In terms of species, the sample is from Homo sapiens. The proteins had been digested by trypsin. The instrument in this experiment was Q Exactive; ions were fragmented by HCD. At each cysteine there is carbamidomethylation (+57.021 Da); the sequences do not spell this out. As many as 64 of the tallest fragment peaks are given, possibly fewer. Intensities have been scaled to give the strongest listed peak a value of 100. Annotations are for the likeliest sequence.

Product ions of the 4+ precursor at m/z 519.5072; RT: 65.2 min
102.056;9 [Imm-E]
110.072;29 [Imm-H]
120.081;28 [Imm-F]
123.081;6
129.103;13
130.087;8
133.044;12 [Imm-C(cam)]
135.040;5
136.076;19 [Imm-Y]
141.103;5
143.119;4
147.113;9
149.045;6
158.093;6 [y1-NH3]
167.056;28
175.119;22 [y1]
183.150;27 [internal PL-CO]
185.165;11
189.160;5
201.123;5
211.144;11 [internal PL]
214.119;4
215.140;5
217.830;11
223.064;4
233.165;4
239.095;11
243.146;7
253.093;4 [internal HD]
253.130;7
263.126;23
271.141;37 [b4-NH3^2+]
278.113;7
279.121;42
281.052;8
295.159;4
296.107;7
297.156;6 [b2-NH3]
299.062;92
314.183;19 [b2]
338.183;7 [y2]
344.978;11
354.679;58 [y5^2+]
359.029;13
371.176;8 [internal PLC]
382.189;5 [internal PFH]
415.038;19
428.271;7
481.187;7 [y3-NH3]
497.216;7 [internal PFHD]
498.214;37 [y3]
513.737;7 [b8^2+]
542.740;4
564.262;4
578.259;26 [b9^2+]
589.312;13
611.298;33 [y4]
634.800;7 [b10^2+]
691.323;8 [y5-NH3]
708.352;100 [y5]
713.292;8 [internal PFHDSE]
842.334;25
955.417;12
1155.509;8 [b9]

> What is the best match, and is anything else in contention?
AK[GG]PFHDSEELVPLCYR
Estimated confidence: very high, 99%
Competing matches: -

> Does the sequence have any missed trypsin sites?
The peptide contains none.

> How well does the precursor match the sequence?
Theory gives m/z 519.5058; the error is then +2.6 ppm.